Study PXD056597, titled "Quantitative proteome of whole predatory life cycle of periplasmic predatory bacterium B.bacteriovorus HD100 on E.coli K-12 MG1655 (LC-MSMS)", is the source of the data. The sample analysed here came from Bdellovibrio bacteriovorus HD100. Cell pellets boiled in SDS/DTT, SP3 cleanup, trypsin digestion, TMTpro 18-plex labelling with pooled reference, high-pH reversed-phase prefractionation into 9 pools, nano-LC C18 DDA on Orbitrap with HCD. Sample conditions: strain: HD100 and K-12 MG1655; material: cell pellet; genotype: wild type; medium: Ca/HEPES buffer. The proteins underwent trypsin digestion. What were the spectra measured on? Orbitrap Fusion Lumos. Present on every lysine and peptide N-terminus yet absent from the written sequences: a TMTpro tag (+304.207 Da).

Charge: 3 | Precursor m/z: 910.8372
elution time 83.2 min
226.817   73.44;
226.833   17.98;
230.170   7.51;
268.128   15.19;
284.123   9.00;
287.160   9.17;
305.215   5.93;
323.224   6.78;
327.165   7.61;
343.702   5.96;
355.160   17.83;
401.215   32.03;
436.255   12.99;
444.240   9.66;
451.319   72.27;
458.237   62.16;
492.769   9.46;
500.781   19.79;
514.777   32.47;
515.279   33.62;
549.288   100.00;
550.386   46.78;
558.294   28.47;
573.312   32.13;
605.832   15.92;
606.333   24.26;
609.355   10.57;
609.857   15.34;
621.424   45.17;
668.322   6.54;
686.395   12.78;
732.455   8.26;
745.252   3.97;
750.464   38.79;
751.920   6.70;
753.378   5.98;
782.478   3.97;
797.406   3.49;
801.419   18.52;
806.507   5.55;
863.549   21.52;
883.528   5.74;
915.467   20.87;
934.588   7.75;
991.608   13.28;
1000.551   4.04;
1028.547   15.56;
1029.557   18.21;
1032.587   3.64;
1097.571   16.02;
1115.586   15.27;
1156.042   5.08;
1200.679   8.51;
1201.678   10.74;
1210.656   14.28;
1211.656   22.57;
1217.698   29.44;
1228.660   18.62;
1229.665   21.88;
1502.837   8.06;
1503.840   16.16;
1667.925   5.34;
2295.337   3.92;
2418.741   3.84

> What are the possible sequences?
MHLDNISLPSTPEGALEAVK (firm)

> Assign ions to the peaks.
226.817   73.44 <n/a>;
226.833   17.98 <n/a>;
230.170   7.51 <n/a>;
268.128   15.19 <n/a>;
284.123   9.00 <PEG internal>;
287.160   9.17 <b_2++>;
305.215   5.93 <cleaved tag>;
323.224   6.78 <n/a>;
327.165   7.61 <n/a>;
343.702   5.96 <b_3++>;
355.160   17.83 <PEGA internal>;
401.215   32.03 <b_4++>;
436.255   12.99 <b_1>;
444.240   9.66 <n/a>;
451.319   72.27 <y_1>;
458.237   62.16 <b_5++>;
492.769   9.46 <n/a>;
500.781   19.79 <n/a>;
514.777   32.47 <b_6++>;
515.279   33.62 <b_6++ iso1>;
549.288   100.00 <b_7-H2O++>;
550.386   46.78 <y_2>;
558.294   28.47 <b_7++>;
573.312   32.13 <b_2>;
605.832   15.92 <b_8-H2O++>;
606.333   24.26 <n/a>;
609.355   10.57 <y_9++>;
609.857   15.34 <y_9++ iso1>;
621.424   45.17 <y_3>;
668.322   6.54 <n/a>;
686.395   12.78 <b_3>;
732.455   8.26 <y_4-H2O>;
745.252   3.97 <n/a>;
750.464   38.79 <y_4>;
751.920   6.70 <y_12++>;
753.378   5.98 <n/a>;
782.478   3.97 <n/a>;
797.406   3.49 <b_12-NH3++>;
801.419   18.52 <b_4>;
806.507   5.55 <n/a>;
863.549   21.52 <y_5>;
883.528   5.74 <n/a>;
915.467   20.87 <b_5>;
934.588   7.75 <y_6>;
991.608   13.28 <y_7>;
1000.551   4.04 <a_6>;
1028.547   15.56 <b_6>;
1029.557   18.21 <b_6 iso1>;
1032.587   3.64 <n/a>;
1097.571   16.02 <b_7-H2O>;
1115.586   15.27 <b_7>;
1156.042   5.08 <n/a>;
1200.679   8.51 <y_9-NH3>;
1201.678   10.74 <y_9-NH3 iso1>;
1210.656   14.28 <b_8-H2O>;
1211.656   22.57 <n/a>;
1217.698   29.44 <y_9>;
1228.660   18.62 <b_8>;
1229.665   21.88 <b_8 iso1>;
1502.837   8.06 <y_12>;
1503.840   16.16 <n/a>;
1667.925   5.34 <n/a>;
2295.337   3.92 <n/a>;
2418.741   3.84 <n/a>

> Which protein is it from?
Rhodanese domain-containing protein (Bd0460, Q6MQK6), residues 41 to 60.